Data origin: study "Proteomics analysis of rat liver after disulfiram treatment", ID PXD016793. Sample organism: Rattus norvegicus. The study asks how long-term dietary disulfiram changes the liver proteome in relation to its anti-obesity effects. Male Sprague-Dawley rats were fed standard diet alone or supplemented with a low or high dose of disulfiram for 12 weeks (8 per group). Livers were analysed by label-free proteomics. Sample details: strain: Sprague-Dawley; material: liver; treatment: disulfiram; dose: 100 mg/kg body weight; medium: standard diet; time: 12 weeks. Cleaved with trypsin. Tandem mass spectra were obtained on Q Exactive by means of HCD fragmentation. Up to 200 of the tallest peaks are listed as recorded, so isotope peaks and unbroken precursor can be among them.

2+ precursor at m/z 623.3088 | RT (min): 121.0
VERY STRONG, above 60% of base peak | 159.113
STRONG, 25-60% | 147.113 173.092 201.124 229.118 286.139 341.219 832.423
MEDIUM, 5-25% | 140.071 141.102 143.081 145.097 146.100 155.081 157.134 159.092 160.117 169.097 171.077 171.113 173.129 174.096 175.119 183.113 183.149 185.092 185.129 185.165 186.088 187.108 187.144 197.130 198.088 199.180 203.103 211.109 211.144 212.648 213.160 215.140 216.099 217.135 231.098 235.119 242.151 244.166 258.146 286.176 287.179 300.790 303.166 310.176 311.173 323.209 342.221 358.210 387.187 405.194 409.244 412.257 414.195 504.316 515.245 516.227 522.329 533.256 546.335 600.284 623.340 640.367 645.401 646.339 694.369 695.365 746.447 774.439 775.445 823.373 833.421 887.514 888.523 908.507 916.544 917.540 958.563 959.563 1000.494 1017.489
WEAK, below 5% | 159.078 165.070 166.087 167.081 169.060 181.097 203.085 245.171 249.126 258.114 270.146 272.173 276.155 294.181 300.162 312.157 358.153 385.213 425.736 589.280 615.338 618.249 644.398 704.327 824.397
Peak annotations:
y1: 147.113
Imm-W: 159.092
a2: 201.124
b2-18: 211.109
b2: 229.118
a3: 258.146
y2: 276.155
b3: 286.139
y3-18: 387.187
y3: 405.194
b4: 414.195
y4-18: 515.245
y4-17: 516.227
y4: 533.256
y5: 646.339
b7-17: 824.397
y6: 832.423
y6 isotope: 833.421
y8: 1017.489
Best candidate: [Formyl]-SLGQWLQEEK, probability 75%; else S[Formyl]LGQWLQEEK, probability 15%
Same sequence; the site is what is uncertain.
Measured neutral mass: 1244.603 Da